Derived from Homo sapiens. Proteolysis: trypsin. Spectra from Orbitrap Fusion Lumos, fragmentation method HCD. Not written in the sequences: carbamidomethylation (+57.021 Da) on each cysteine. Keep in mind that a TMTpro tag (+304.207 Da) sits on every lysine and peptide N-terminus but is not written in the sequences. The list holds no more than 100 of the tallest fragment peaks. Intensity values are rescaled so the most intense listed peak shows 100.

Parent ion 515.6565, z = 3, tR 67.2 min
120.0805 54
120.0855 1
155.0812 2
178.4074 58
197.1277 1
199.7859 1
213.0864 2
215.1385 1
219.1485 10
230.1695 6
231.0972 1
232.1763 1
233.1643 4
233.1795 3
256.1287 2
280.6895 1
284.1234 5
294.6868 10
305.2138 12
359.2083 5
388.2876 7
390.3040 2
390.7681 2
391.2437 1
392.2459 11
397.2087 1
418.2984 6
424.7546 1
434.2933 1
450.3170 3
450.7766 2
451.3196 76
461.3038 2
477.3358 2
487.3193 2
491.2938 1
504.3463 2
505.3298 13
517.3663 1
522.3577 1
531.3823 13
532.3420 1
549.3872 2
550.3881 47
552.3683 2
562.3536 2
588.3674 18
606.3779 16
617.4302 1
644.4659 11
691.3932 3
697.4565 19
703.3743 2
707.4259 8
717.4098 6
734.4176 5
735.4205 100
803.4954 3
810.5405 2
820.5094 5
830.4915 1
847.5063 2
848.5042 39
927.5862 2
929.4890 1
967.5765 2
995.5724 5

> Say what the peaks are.
451.3196: y1 +K | 550.3881: y2 +V | 697.4565: y3 +F | 810.5405: y4 +L | 392.2459: b1 +S | 505.3298: b2 +L | 606.3779: b3 +T | 735.4205: b4 +E | 848.5042: b5 +L | 995.5724: b6 +F | 434.2933: y1-NH3 | 487.3193: b2-H2O | 588.3674: b3-H2O | 717.4098: b4-H2O | 830.4915: b5-H2O | 477.3358: a2 | 707.4259: a4 | 820.5094: a5 | 967.5765: a6 | 197.1277: LT-H2O internal | 213.0864: TE-H2O internal | 215.1385: LT internal | 231.0972: TE internal | 120.0805: F immonium | 305.2138: whole tag

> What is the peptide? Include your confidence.
SLTELFVK, probability 99%

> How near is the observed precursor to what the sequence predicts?
m/z (calc) = 515.6563; error = +0.4 ppm.